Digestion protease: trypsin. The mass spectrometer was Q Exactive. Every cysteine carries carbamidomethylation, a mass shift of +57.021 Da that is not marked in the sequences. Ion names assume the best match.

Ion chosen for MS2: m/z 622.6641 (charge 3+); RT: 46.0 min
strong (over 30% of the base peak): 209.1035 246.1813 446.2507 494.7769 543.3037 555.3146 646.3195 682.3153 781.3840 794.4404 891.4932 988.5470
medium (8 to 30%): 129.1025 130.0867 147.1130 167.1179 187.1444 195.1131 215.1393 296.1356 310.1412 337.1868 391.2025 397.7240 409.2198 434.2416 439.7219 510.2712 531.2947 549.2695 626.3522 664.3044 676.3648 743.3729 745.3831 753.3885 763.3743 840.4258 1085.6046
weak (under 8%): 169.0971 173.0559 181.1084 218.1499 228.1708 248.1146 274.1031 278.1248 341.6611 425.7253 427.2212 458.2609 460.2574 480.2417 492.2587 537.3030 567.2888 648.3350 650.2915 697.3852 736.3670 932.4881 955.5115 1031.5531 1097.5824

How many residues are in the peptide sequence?
A total of 19 residues.

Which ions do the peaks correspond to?
y1 +K 147.11
y2 +V 246.18
y3^2 +D 181.11
y4 +P 458.26
y5 +P 555.31
y6 +A 626.35
y7 +A 697.39
y8 +P 794.44
y8^2 397.72
y9 +P 891.49
y9^2 446.25
y10 +P 988.55
y10^2 494.78
y11 +P 1085.60
y11^2 543.30
b2 +HA 209.10
b3 +S 296.14
b4 +L 409.22
b5 +T 510.27
b6 +G 567.29
b7 +D 682.32
b7^2 341.66
b8 +V 781.38
b9^2 +P 439.72
b16^2 753.39
y1-18 129.10
y1-17 130.09
y2-18 228.17
y5-18 537.30
b3-18 278.12
b5-18 492.26
b7-18 664.30
b8-18 763.37
int. PP-28 167.12
int. PA 169.10
int. GD 173.06
int. LT-28 187.14
int. PP 195.11
int. LT 215.14
int. TGD 274.10
int. PPD 310.14
int. PPAA 337.19
int. PPPAA 434.24
int. PPPPA 460.26
int. PPPPAA 531.29
int. PAAPPD 549.27

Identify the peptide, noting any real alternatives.
HASLTGDVPPPPAAPPDVK
Match probability: 0.99